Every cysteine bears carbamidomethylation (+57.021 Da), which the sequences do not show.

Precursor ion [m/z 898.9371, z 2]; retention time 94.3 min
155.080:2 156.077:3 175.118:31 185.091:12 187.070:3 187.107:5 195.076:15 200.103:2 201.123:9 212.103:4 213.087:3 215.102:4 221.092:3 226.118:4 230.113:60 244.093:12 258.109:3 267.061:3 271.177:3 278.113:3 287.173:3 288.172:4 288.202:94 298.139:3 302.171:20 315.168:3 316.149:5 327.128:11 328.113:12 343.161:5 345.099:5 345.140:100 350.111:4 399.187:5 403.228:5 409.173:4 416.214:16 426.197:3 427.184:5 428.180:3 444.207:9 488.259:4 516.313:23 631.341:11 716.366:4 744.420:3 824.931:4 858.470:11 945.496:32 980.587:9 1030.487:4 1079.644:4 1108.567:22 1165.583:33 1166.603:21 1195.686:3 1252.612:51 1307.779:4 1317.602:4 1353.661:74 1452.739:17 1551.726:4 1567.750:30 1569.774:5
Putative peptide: TQDVTSGYSNLDLDLR
Probability: 99%
Modifications: none
Molecular formula: C75H121N21O30
Theoretical neutral mass: 1795.8588 Da
Share of listed intensity explained: 81%
From protein: Methylthioacryloyl-CoA hydratase (dmdD, Q5LLW6)
Taxon: Ruegeria pomeroyi
Stretches of unproven order: T1-Q2
Marked peaks: y1 = 175.118, y2 = 288.202, y3 = 403.228, y4 = 516.313, y5 = 631.341, y6 = 744.420, y7 = 858.470, y8 = 945.496, y9 = 1108.567, y10 = 1165.583, y11 = 1252.612, y12 = 1353.661, y13 = 1452.739, y14 = 1567.750, b2 = 230.113, b3 = 345.140, b4 = 444.207, y2-NH3 = 271.177, b2-H2O = 212.103, b2-NH3 = 213.087, b3-H2O = 327.128, b3-NH3 = 328.113, b4-H2O = 426.197, b4-NH3 = 427.184, a4 = 416.214, internal DV-CO = 187.107, internal VT = 201.123, internal DV = 215.102, internal GY = 221.092, internal QD = 244.093, internal DVT-H2O = 298.139, internal SNL = 315.168, internal DVT = 316.149, internal QDV = 343.161, internal TSGY = 409.173

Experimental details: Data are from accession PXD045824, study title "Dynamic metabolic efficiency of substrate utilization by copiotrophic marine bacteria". Species in the dataset: Alteromonas macleodii and Ruegeria pomeroyi DSS-3. Recorded for this sample: strain: DSS-3; material: cells; medium: acetate. Digestion enzyme: trypsin. Measurements were performed with Orbitrap Fusion as the instrument.